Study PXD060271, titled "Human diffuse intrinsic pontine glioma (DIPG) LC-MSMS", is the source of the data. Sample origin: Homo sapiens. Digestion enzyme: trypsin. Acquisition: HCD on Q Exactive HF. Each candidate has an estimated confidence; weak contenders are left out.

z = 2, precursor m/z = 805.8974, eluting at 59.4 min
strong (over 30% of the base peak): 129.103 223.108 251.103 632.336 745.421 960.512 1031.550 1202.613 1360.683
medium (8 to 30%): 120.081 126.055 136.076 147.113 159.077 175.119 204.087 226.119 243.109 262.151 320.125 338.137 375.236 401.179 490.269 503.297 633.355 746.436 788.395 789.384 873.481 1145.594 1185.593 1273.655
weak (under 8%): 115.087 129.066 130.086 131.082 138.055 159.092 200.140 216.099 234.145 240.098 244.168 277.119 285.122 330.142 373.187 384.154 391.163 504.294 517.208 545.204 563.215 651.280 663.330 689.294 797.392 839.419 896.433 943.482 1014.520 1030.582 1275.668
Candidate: SYSAGNASQLEQLSR (high)
Modifications: none
Formula: C66H107N21O26
Monoisotopic mass: 1609.7696 Da
Error: +6.6 ppm
Share of listed intensity explained: 71%
Protein: KN motif and ankyrin repeat domain-containing protein 1 (KANK1, Q14678)
Location: 323-337
Organism: Homo sapiens
Matched peaks: y8 960.512, a2 223.108, y11 1202.613, y9 1031.550, y5 632.336, y6 745.421, b2 251.103, y13 1360.683, b3-H2O 320.125, y7 873.481, Y immonium 136.076, y10 1145.594, y2 262.151, y4 503.297, y1 175.119, y12 1273.655, b3 338.137, y3 375.236, y11-NH3 1185.593, internal NASQ 401.179, internal SA 159.077, internal AGN 243.109, y8-NH3 943.482, b7 651.280, b6-NH3 563.215, b4-H2O 391.163, internal SAGN 330.142, internal SA-CO 131.082, internal SQ 216.099, internal AG 129.066, y9-NH3 1014.520